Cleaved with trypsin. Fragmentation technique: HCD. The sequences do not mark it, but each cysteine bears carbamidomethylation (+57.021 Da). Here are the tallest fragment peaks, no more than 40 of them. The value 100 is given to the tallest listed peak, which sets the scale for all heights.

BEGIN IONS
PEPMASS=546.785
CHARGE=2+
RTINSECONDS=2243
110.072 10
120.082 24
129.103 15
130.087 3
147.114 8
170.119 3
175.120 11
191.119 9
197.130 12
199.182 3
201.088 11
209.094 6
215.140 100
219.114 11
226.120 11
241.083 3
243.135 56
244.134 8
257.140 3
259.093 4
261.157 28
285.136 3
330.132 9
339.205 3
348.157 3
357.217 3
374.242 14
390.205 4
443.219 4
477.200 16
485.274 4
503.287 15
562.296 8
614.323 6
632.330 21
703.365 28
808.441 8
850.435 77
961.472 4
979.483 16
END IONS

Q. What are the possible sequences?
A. IEFAEQ(deam)INK (0.99)

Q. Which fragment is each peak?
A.
* 120.08 = F immonium
* 129.10 = y1-H2O
* 130.09 = y1-NH3
* 147.11 = y1
* 191.12 = FA-CO internal
* 201.09 = AE internal
* 215.14 = a2
* 219.11 = FA internal
* 241.08 = EQ(deam)-H2O internal
* 243.14 = b2
* 244.13 = y2-NH3
* 259.09 = EQ(deam) internal
* 261.16 = y2
* 330.13 = AEQ(deam) internal
* 348.16 = EFA internal
* 357.22 = y3-NH3
* 374.24 = y3
* 390.21 = b3
* 443.22 = AEQ(deam)I internal
* 477.20 = EFAE internal
* 485.27 = y4-H2O
* 503.29 = y4
* 614.32 = y5-H2O
* 632.33 = y5
* 703.37 = y6
* 850.44 = y7
* 961.47 = y8-H2O
* 979.48 = y8

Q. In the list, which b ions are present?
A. b2 and b3.